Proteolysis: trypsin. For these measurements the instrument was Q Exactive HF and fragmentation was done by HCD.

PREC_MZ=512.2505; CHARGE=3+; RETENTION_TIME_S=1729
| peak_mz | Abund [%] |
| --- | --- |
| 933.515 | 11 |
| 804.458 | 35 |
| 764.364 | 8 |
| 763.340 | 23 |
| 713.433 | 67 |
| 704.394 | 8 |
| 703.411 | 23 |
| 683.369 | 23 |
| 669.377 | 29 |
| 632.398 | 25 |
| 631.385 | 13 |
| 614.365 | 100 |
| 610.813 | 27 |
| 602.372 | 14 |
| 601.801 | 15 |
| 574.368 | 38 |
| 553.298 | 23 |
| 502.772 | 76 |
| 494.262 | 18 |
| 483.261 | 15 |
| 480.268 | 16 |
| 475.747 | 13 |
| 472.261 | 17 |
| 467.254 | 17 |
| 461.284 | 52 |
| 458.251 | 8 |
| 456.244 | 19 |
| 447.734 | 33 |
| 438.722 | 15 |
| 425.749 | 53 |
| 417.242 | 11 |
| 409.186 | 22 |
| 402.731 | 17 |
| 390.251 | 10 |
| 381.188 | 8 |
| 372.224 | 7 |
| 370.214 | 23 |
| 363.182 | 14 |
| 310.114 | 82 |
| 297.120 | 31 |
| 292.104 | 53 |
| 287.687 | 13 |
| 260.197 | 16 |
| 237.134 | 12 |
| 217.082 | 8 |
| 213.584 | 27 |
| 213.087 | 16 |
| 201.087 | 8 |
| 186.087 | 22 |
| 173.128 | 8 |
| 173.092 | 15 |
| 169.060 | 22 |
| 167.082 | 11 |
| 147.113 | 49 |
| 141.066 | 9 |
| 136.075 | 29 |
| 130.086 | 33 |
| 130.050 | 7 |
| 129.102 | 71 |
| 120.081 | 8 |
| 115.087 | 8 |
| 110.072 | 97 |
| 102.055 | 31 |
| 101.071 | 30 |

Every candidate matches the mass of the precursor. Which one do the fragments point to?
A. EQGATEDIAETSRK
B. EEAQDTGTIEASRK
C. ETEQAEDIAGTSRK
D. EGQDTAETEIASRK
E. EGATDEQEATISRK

Candidate D. For the b and y ions, the match counts are 5 for A, 6 for B, 2 for C, 12 for D and 4 for E.

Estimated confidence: firm
Fragment annotation: 101.07 -> imm(Q); 102.06 -> a1; 129.10 -> y1-H2O; 130.09 -> y1-NH3; 147.11 -> y1; 169.06 -> b2-H2O; 287.69 -> y5^2+; 297.12 -> b3-H2O; 390.25 -> y3; 402.73 -> y7^2+; 458.25 -> y8-H2O^2+; 461.28 -> y4; 467.25 -> y8^2+; 494.26 -> y9-NH3^2+; 502.77 -> y9^2+; 553.30 -> y10^2+; 574.37 -> y5; 601.80 -> y11-H2O^2+; 610.81 -> y11^2+; 703.41 -> y6; 804.46 -> y7